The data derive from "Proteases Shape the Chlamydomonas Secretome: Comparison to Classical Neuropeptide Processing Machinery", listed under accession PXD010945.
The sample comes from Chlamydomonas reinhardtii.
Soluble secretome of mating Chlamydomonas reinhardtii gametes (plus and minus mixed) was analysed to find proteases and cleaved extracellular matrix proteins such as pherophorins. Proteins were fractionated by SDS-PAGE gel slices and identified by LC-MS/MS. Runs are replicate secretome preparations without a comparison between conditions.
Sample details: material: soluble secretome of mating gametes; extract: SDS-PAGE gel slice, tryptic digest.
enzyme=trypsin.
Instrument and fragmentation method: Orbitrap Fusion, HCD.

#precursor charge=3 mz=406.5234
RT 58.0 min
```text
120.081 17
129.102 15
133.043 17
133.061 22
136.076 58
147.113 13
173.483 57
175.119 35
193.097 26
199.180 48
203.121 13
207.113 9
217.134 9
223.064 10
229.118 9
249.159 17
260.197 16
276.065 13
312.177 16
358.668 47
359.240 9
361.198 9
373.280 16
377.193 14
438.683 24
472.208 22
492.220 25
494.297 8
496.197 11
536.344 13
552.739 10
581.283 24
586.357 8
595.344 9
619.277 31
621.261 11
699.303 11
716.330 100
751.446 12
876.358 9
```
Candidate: LLDC[+57.0215]PFC[+57.0215]HR
ID confidence: confident
Theoretical neutral mass: 1216.5481 Da
Error: +0.2 ppm
Share of listed intensity explained: 50%
Bond coverage: 8 of 8
Protein: GST N-terminal domain-containing protein (CHLRE_10g456750v5, A8I0K9)
Protein's organism: Chlamydomonas reinhardtii
Measured neutral mass: 1216.548 Da
Order taken from the database: none
Matched peaks:
y1	175.12
y2	312.18
y3	472.21
y4	619.28
y5	716.33
y5²⁺	358.67
y6	876.36
y6²⁺	438.68
y7²⁺	496.20
y8²⁺	552.74
y5-NH3	699.30
a2	199.18
internal LD	229.12
internal DC[+57.0215]	276.07
F immonium	120.08
C(cam) immonium	133.04